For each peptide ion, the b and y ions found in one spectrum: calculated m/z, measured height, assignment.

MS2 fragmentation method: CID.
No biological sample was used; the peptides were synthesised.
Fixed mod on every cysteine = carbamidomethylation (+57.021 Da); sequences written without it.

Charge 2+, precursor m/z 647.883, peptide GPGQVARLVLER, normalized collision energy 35
- 212.103 (0.03) = b3
- 304.162 (0.15) = y2
- 333.688 (0.01) = b7 2+
- 340.162 (0.11) = b4
- 390.230 (0.04) = b8 2+
- 393.253 (0.02) = y6 2+
- 417.246 (0.14) = y3
- 428.772 (0.03) = y7 2+
- 439.230 (0.06) = b5
- 439.764 (0.06) = b9 2+
- 478.306 (0.03) = y8 2+
- 496.306 (0.01) = b10 2+
- 510.267 (0.03) = b6
- 516.314 (0.12) = y4
- 542.335 (0.06) = y9 2+
- 560.827 (0.04) = b11 2+
- 570.846 (0.14) = y10 2+
- 619.372 (0.17) = y11 2+
- 629.398 (0.37) = y5
- 666.368 (0.09) = b7
- 779.452 (0.08) = b8
- 785.499 (0.02) = y6
- 856.536 (0.03) = y7
- 878.521 (0.34) = b9
- 955.605 (0.02) = y8
- 991.605 (0.30) = b10
- 1083.663 (0.01) = y9
- 1120.647 (1.00) = b11
- 1140.685 (0.01) = y10

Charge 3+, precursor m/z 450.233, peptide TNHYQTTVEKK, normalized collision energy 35
- 147.113 (0.07) = y1
- 177.082 (0.02) = b3 2+
- 216.098 (0.14) = b2
- 252.163 (0.03) = y4 2+
- 275.208 (0.43) = y2
- 302.687 (0.14) = y5 2+
- 322.643 (0.13) = b5 2+
- 353.157 (0.48) = b3
- 353.211 (0.48) = y6 2+
- 373.167 (0.17) = b6 2+
- 404.250 (0.30) = y3
- 423.691 (0.22) = b7 2+
- 473.225 (0.05) = b8 2+
- 498.772 (0.15) = y8 2+
- 503.319 (0.51) = y4
- 516.220 (0.08) = b4
- 537.746 (0.30) = b9 2+
- 567.301 (1.00) = y9 2+
- 601.794 (0.20) = b10 2+
- 604.366 (0.29) = y5
- 624.323 (0.13) = y10 2+
- 644.279 (0.13) = b5
- 705.414 (0.17) = y6
- 745.326 (0.05) = b6
- 833.473 (0.01) = y7
- 846.374 (0.03) = b7
- 996.536 (0.01) = y8
- 1074.485 (0.04) = b9

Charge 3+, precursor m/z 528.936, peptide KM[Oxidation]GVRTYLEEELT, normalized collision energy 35
- 167.083 (0.01) = b3 2+
- 233.150 (0.02) = y2
- 276.138 (0.01) = b2
- 294.668 (0.01) = b5 2+
- 333.159 (0.01) = b3
- 345.192 (0.01) = b6 2+
- 362.192 (0.01) = y3
- 426.723 (0.01) = b7 2+
- 432.228 (0.01) = b4
- 483.266 (0.03) = b8 2+
- 491.235 (0.01) = y4
- 547.787 (0.02) = b9 2+
- 577.290 (0.01) = y9 2+
- 588.329 (0.01) = b5
- 612.308 (0.07) = b10 2+
- 620.277 (0.01) = y5
- 655.335 (0.01) = y11 2+
- 676.829 (0.34) = b11 2+
- 689.376 (0.01) = b6
- 733.361 (1.00) = y6
- 733.371 (1.00) = b12 2+
- 852.440 (0.01) = b7
- 965.524 (0.01) = b8
- 997.472 (0.01) = y8
- 1094.566 (0.01) = b9
- 1223.609 (0.01) = b10
- 1352.651 (0.01) = b11

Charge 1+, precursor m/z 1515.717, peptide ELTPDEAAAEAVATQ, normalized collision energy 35
- 556.261 (0.01) = b5
- 618.309 (0.01) = y6
- 685.304 (0.02) = b6
- 689.346 (0.01) = y7
- 756.341 (0.03) = b7
- 760.384 (0.03) = y8
- 827.378 (0.03) = b8
- 831.421 (0.01) = y9
- 898.415 (0.11) = b9
- 960.463 (0.01) = y10
- 1027.458 (0.17) = b10
- 1075.490 (0.01) = y11
- 1098.495 (0.32) = b11
- 1172.543 (0.19) = y12
- 1197.563 (1.00) = b12
- 1268.600 (0.58) = b13
- 1273.591 (0.11) = y13
- 1369.648 (0.54) = b14
- 1386.675 (0.01) = y14

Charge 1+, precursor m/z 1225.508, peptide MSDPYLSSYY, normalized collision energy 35
- 345.145 (0.01) = y2
- 431.159 (0.01) = b4
- 432.177 (0.01) = y3
- 519.209 (0.01) = y4
- 594.223 (0.05) = b5
- 632.293 (0.04) = y5
- 707.307 (0.34) = b6
- 794.339 (0.27) = b7
- 795.356 (0.01) = y6
- 881.371 (0.27) = b8
- 892.409 (0.30) = y7
- 1007.436 (0.05) = y8
- 1044.434 (1.00) = b9
- 1094.468 (0.01) = y9